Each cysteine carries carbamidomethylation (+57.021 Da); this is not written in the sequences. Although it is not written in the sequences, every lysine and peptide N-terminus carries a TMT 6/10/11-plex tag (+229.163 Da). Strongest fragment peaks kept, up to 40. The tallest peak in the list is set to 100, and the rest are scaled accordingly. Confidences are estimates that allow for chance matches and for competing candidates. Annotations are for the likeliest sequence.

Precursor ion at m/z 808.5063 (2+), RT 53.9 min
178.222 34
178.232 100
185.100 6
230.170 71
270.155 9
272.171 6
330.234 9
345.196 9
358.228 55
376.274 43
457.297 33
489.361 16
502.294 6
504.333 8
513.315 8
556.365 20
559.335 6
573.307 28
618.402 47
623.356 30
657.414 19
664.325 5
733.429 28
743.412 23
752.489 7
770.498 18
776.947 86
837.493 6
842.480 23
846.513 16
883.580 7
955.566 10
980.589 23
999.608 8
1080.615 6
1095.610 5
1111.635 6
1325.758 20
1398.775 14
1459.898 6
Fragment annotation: 376.27 y1 | 489.36 y2 | 618.40 y3 | 733.43 y4 | 846.51 y5 | 358.23 b1 | 457.30 b2 | 556.37 b3 | 657.41 b4 | 770.50 b5 | 883.58 b6 | 752.49 b5-H2O | 980.59 b7-H2O | 330.23 a1 | 230.17 intact tag
Peptide matches: {"QVVTLLN[+0.9840]ELK": "99%"}
Chemical formula: C68[13C]8H132N14[15N]2O21 | Theoretical neutral mass: 1614.9962 Da | Mass error: +1.1 ppm | Bonds covered: 9 of 9 | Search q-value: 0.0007 | Order taken from the database: none

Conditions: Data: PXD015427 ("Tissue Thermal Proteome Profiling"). Taxon: Rattus norvegicus. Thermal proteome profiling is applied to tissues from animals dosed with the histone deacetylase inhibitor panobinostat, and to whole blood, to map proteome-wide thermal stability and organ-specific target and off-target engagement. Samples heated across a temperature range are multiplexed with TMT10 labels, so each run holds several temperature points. Digestion: trypsin. How were the spectra acquired? On Q Exactive, using HCD.